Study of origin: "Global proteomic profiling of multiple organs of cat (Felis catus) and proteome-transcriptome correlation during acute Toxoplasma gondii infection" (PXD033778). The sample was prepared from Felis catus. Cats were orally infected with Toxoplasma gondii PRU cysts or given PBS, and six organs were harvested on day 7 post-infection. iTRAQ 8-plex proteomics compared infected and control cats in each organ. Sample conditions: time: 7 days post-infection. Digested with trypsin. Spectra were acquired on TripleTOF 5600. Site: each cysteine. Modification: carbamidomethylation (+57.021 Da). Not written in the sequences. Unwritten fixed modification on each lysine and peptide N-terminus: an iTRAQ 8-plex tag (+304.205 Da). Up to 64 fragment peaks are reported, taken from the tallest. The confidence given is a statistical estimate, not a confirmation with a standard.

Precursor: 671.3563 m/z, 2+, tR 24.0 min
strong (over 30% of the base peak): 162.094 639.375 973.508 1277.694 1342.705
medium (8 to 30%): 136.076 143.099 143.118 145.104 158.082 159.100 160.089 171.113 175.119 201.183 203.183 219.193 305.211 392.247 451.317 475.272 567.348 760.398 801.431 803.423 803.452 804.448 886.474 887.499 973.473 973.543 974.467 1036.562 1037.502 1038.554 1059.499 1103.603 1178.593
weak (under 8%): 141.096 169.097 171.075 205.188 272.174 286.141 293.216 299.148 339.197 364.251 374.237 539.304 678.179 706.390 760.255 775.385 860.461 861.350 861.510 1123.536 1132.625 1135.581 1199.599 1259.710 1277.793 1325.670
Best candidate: SM(+15.99)PAFLAER
Confidence: high
Could also be: none close
Modified residues: oxidation on M2; Elemental formula: C52[13C]7H96N15[15N]O17S; Calculated mass: 1340.7065 Da; Error: -6.3 ppm; Cleavages seen: 5 of 8; Protein: Annexin (ANXA3, A0ABI7Z9A7); Observed mass: 1340.698 Da; Residues whose order the peaks leave open: A4-A7
Annotation: {"y1": 175.119, "y6": 706.390, "y7": 803.452, "b1": 392.247, "b7": 1038.554, "b8-64": 1103.603, "a1": 364.251}